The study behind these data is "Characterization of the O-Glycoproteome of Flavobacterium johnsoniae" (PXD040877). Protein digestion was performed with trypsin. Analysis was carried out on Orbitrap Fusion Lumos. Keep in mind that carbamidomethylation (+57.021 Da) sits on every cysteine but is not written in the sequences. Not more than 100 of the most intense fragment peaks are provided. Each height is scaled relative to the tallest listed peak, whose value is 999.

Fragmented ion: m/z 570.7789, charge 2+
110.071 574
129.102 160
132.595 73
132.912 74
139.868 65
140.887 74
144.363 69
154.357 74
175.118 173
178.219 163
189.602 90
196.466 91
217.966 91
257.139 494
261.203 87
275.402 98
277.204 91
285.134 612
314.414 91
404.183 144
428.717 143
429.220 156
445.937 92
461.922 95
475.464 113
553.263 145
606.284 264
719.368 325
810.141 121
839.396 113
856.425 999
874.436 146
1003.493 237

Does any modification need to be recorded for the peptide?
The answer is no.

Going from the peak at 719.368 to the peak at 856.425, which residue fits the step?
Observed difference: 137.057. Matching residue: histidine (H). Residue mass: 137.059.

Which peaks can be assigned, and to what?
y7 at 856.425 | b2 at 285.134 | imm(H) at 110.071 | a2 at 257.139 | y6 at 719.368 | y5 at 606.284 | y8 at 1003.493 | y1 at 175.118 | y7²⁺ iso1 at 429.220 | b3-H2O at 404.183 | y7²⁺ at 428.717 | y7-NH3 at 839.396

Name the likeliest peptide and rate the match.
* HFHITESNR	0.99

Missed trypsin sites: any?
It has none.

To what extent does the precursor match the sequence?
Against the calculated m/z of 570.7809, the error is -3.5 ppm.

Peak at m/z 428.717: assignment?
m/z 428.717: y7²⁺, the last 7 residues (HITESNR), charge 2+.